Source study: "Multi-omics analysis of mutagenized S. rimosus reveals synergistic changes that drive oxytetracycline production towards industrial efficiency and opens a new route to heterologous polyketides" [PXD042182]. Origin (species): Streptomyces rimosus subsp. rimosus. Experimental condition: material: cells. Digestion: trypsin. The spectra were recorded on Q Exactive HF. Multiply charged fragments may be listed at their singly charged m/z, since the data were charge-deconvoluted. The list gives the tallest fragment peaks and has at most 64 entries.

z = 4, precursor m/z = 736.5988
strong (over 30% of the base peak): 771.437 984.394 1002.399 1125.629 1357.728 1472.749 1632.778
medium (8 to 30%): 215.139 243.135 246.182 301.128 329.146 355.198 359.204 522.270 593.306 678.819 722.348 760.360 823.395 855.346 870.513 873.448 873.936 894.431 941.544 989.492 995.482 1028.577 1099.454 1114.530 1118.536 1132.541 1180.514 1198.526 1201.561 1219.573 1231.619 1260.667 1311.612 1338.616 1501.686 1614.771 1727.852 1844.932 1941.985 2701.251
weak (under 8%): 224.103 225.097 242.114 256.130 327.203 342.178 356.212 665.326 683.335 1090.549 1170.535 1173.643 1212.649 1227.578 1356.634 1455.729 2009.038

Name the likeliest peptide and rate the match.
ELDDRDEEPVIIYHSHTATEAYPSR
Conf.: 99%

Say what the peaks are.
mz,ion
359.204,y3
522.270,y4
593.306,y5
722.348,y6
823.395,y7
894.431,y8
995.482,y9
1132.541,y10
1219.573,y11
1356.634,y12
678.819,y12++
1632.778,y14
1844.932,y16
1941.985,y17
2701.251,y23
243.135,b2
1002.399,b8
1099.454,b9
1198.526,b10
1311.612,b11
342.178,y3-NH3
1114.530,y10-H2O
1201.561,y11-H2O
1338.616,y12-H2O
1501.686,y13-H2O
1614.771,y14-H2O
1727.852,y15-H2O
855.346,b7-H2O
984.394,b8-H2O
1180.514,b10-H2O
215.139,a2
1170.535,a10
225.097,int. HS
301.128,int. YH

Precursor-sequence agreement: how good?
A theoretical m/z of 736.5993 puts the error at -0.7 ppm.

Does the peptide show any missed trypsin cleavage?
1 missed: after R5.

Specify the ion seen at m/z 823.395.
Ion y7 is the peak at m/z 823.395: the last 7 residues (TEAYPSR), charge 1+.

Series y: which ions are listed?
y3, y4, y5, y6, y7, y8, y9, y10, y11, y12, y14, y16, y17 and y23.